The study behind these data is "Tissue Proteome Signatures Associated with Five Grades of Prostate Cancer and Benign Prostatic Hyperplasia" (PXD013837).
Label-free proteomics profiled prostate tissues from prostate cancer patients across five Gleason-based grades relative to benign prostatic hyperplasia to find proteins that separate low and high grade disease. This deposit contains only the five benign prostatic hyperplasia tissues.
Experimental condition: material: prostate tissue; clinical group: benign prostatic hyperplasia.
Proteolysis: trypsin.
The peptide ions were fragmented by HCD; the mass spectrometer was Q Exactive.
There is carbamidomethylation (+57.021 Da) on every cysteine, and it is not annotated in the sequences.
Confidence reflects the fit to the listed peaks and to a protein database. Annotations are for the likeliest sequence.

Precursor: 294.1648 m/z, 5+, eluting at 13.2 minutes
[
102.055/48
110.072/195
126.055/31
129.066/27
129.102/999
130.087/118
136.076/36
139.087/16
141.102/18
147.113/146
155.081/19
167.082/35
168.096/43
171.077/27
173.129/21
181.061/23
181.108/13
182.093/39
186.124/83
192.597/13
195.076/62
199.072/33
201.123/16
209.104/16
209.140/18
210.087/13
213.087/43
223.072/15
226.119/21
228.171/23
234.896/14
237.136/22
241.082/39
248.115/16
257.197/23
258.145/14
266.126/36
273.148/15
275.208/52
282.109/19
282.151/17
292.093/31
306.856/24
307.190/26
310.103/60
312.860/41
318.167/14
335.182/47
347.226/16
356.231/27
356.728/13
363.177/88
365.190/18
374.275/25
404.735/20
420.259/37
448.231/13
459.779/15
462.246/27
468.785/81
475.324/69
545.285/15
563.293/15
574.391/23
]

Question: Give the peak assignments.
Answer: 147.11 [y1]; 275.21 [y2]; 374.28 [y3]; 475.32 [y4]; 574.39 [y5]; 356.23 [y6++]; 420.26 [y8++]; 468.79 [y9++]; 312.86 [y9+++]; 266.13 [b5++]; 129.10 [y1-H2O]; 130.09 [y1-NH3]; 257.20 [y2-H2O]; 347.23 [y6-H2O++]; 459.78 [y9-H2O++]; 241.08 [b2-H2O]; 102.06 [a1]; 226.12 [int. PGA]; 363.18 [int. PGAH]; 462.25 [int. PGAHV]; 563.29 [int. PGAHVT]; 110.07 [immonium H]

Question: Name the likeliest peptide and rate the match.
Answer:
- EESGKPGAHVTVKK: 0.99

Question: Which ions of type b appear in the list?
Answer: b5.